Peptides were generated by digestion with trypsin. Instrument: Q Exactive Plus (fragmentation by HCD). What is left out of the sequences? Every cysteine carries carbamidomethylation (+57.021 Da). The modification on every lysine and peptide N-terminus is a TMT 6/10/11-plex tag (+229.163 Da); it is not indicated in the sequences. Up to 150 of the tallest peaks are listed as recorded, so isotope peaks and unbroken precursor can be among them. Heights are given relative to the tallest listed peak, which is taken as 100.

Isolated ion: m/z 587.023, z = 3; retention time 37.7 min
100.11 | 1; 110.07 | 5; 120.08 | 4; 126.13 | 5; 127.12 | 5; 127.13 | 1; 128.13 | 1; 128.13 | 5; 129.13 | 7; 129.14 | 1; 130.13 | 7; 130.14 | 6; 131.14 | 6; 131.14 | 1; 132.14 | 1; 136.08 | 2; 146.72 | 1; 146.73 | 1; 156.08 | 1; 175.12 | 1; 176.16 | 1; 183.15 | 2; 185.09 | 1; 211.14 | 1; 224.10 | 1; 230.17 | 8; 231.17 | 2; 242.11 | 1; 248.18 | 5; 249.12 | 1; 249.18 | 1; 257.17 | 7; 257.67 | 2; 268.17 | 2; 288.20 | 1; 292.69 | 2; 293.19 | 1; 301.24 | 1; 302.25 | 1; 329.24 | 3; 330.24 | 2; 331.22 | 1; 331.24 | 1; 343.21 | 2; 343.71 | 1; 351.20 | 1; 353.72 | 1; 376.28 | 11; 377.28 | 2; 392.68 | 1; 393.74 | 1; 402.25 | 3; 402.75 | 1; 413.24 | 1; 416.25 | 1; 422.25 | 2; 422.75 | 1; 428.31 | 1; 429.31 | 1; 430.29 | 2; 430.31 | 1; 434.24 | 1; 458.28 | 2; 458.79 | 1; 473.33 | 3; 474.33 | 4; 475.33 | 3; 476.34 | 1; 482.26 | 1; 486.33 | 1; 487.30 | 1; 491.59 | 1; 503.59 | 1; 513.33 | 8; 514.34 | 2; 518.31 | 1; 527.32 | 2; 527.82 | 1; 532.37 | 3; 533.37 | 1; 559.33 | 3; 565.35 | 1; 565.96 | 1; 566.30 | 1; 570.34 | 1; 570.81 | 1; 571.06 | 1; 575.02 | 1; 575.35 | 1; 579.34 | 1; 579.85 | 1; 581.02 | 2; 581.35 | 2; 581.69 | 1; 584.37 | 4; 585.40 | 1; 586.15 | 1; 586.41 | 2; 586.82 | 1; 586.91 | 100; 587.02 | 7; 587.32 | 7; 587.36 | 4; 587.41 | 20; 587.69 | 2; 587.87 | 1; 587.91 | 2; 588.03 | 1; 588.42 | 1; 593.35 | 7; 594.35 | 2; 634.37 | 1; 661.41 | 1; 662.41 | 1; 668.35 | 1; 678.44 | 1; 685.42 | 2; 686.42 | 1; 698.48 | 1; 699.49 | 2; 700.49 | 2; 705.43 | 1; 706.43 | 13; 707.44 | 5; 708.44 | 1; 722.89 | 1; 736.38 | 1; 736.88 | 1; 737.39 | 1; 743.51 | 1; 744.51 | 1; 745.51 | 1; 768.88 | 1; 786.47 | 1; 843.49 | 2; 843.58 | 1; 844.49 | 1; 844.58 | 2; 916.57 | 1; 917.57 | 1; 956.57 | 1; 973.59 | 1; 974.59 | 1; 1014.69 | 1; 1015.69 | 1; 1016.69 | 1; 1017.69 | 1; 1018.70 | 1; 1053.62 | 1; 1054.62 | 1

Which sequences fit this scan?
1. TVYLPLGTTAHK | 99%

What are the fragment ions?
110.07,imm(H)
126.13,reporter ion
127.12,reporter ion
127.13,reporter ion
128.13,reporter ion
128.13,reporter ion
129.13,reporter ion
129.14,reporter ion
130.13,reporter ion
130.14,reporter ion
131.14,reporter ion
131.14,reporter ion
132.14,reporter ion M+1
136.08,imm(Y)
183.15,internal LP-CO
211.14,internal LP
230.17,tag ion
231.17,tag ion M+1
257.17,y2++
257.67,y2++ M+1
268.17,internal PLG
292.69,y3++
293.19,y3++ M+1
331.22,b1
343.21,y4++
343.71,y4++ M+1
376.28,y1
377.28,y1 M+1
393.74,y5++
413.24,y6-H2O++
422.25,y6++
422.75,y6++ M+1
430.29,b2
513.33,y2
514.34,y2 M+1
518.31,y8-H2O++
527.32,y8++
527.82,y8++ M+1
565.35,a3
581.02,precursor-H2O+++
581.35,precursor-H2O+++ M+1
581.69,precursor-H2O+++ M+2
584.37,y3
587.02,precursor+++
593.35,b3
594.35,b3 M+1
678.44,a4
685.42,y4
686.42,y4 M+1
706.43,b4
707.44,b4 M+1
708.44,b4 M+2
786.47,y5
843.49,y6
844.49,y6 M+1
916.57,b6
917.57,b6 M+1
956.57,y7
973.59,b7
974.59,b7 M+1
1053.62,y8
1054.62,y8 M+1

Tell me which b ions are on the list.
b1, b2, b3, b4, b6 and b7.

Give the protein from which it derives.
CoA-disulfide reductase (E8L03_02275, A0ABX6NE03), residues 292 to 303; the same sequence is also encoded elsewhere (other genes: 1).

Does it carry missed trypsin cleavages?
It has none.